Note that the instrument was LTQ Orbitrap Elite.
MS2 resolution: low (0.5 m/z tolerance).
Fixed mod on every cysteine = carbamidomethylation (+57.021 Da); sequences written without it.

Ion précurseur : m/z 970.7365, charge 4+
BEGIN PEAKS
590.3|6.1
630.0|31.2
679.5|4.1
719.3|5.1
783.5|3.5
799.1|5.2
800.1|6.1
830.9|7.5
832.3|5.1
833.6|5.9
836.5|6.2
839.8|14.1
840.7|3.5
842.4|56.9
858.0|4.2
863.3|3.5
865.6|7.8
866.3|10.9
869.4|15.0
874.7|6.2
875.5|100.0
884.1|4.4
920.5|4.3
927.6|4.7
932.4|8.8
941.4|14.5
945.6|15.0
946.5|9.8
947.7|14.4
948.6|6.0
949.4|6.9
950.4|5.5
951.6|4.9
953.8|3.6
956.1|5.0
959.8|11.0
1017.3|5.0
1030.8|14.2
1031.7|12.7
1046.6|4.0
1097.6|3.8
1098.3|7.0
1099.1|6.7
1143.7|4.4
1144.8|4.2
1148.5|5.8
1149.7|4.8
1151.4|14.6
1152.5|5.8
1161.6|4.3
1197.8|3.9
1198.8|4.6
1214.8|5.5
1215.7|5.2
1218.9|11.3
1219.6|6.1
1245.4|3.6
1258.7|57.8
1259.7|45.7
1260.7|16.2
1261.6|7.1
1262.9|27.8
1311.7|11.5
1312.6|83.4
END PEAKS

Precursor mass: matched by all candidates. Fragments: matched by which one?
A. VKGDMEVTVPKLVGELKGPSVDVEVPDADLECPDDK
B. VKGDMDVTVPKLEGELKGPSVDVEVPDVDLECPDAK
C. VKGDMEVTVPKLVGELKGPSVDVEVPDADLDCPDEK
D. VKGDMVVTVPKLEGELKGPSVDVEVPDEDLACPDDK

Best fit: B
Matching b and y ions: 9 for A, 24 for B, 9 for C and 11 for D.

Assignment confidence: confident
Assigned peaks:
1258.7 y11
1259.7 y11 13C
630.0 y11^2
945.6 b9
947.7 y8
1311.7 b25^2
946.5 b9 13C
590.3 y5
948.6 y8 13C
719.3 y6
1161.6 y10
1046.6 y9